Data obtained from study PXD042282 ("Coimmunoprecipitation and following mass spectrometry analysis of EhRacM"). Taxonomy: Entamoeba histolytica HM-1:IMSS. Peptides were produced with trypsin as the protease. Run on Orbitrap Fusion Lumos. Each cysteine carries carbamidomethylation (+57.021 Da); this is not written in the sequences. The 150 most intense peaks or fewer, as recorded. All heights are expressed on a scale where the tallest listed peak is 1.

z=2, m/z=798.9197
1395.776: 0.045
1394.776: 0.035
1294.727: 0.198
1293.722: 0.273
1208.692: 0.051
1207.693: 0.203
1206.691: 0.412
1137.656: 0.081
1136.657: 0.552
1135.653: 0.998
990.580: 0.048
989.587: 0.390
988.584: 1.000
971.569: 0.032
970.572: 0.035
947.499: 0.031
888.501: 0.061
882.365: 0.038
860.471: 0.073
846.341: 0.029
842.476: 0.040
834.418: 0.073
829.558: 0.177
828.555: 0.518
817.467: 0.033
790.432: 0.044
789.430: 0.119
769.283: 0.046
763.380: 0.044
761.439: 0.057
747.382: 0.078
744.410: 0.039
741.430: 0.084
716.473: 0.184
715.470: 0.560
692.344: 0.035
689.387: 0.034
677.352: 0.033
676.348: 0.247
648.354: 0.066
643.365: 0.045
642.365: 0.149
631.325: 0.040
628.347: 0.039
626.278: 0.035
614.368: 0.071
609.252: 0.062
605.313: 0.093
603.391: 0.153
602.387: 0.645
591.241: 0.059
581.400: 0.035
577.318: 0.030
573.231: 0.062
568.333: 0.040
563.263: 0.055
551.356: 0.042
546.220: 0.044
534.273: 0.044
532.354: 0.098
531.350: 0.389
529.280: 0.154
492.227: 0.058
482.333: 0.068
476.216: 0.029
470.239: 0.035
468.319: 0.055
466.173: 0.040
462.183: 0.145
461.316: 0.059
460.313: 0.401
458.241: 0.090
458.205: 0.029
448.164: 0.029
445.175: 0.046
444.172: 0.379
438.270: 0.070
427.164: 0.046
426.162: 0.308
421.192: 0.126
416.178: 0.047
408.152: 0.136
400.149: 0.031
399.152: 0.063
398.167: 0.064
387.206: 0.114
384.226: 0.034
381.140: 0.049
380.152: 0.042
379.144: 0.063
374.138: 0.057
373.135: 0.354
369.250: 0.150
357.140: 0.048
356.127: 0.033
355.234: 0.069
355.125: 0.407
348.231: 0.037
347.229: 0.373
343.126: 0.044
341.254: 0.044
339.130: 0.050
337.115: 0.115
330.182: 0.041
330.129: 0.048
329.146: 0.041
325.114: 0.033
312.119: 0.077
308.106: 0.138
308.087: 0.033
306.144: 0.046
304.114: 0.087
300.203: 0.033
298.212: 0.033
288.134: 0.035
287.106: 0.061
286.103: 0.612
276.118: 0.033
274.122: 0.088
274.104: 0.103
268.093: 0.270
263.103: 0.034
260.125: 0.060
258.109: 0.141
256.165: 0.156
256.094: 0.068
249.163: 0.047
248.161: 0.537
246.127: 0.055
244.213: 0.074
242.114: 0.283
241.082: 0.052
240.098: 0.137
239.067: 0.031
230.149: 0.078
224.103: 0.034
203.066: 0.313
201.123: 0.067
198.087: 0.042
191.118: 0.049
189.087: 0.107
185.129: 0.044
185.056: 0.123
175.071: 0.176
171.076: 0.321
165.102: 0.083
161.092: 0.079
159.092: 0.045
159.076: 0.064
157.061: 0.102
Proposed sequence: DSTSAFCLLAALVTK
Probability correct: 99%
Molecular formula: C70H117N17O23S
Monoisotopic mass: 1595.8229 Da
Mass error: +1.2 ppm
Explained intensity: 71%
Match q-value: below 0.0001
Protein's organism: Entamoeba histolytica
Order not fixed by the main ion series: D1-S2, T14-K15
Assigned peaks:
ion	m/z
y9	988.584
y10	1135.653
y6	602.387
b3-H2O	286.103
y7	715.470
y10 isotope	1136.657
y2	248.161
y8	828.555
y11	1206.691
y4	460.313
y9 isotope	989.587
y5	531.350
b5-H2O	444.172
y3	347.229
b4-H2O	373.135
internal ST-H2O	171.076
b2	203.066
internal TSA-H2O	242.114
y12	1293.722
y11 isotope	1207.693
y12 isotope	1294.727
y7 isotope	716.473
y8 isotope	829.558
a2	175.071
internal LAA	256.165
y6 isotope	603.391
internal LLAA	369.250
b5	462.183
internal FC	308.106
internal FCL	421.192
b2-H2O	185.056
internal CLL	387.206
internal ST	189.087
y5 isotope	532.354
internal CLLA	458.241
internal CL	274.122
b3	304.114
y10 2nd isotope	1137.656
internal ST-CO	161.092
y2-H2O	230.149
internal AALV	355.234
internal VT	201.123
internal SA	159.076
internal AFC	379.144
b6	609.252
b3-H2O isotope	287.106
internal TSA	260.125
b6-H2O	591.241
y4 isotope	461.316
internal AFCL	492.227
b4-H2O isotope	374.138
internal CL-CO	246.127
y11 2nd isotope	1208.692
y2 isotope	249.163
internal SAF	306.144
b5-H2O isotope	445.175
b7	769.283
y13 isotope	1395.776
internal FCLL	534.273
internal LA	185.129
internal SAFC	466.173
y10++	568.333
b8	882.365
y3 isotope	348.231
y13	1394.776
y9-H2O	970.572
internal SAF-H2O	288.134
a3	276.118
internal LLA	298.212
y9-H2O isotope	971.569